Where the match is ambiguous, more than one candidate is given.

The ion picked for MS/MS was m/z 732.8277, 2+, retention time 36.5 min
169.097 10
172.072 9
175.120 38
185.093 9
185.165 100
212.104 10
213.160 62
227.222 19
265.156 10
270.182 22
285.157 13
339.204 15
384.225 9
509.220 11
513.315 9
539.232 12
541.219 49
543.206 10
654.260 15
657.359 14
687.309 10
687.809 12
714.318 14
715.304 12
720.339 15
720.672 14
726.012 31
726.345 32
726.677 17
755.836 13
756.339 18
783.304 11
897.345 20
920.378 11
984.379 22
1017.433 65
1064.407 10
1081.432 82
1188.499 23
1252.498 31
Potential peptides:
#1 VLGNPSNEDMNM(+15.99)K [likely, 65%]
#2 VLGNPSNEDM(+15.99)NMK [long shot, 35%]
From protein: Myosin light polypeptide 6 isoform X1 (myl6, F1QWU4); Protein positions: 51-63; Species: Danio rerio
Peak assignments (first sequence): 172.07 -> internal-GN | 185.09 -> internal-PS | 185.17 -> a2 | 212.10 -> internal-NP | 213.16 -> b2 | 270.18 -> b3 | 285.16 -> internal-LGN | 384.23 -> b4 | 509.22 -> y9-CH4SO²⁺ | 539.23 -> y4 | 541.22 -> y9²⁺ | 543.21 -> internal-PSNED | 654.26 -> y5 | 783.30 -> y6 | 897.35 -> y7 | 920.38 -> y8-CH4SO | 984.38 -> y8 | 1017.43 -> y9-CH4SO | 1064.41 -> y9-NH3 | 1081.43 -> y9 | 1188.50 -> y11-CH4SO | 1252.50 -> y11

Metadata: Sample source (organism): Danio rerio. The study asks how the germline-specific cap-binding protein eIF4E1b stores and represses maternal mRNAs in zebrafish. Interaction partners were identified by anti-GFP immunoprecipitation with mass spectrometry from oocytes and embryos expressing GFP-tagged eIF4E1b or eIF4E1c, with wild-type lysates as bead controls. TMT proteomics of embryo stages and proteomics of mutant gonads were also performed. Protease used: trypsin. MS2 fragmentation method: HCD.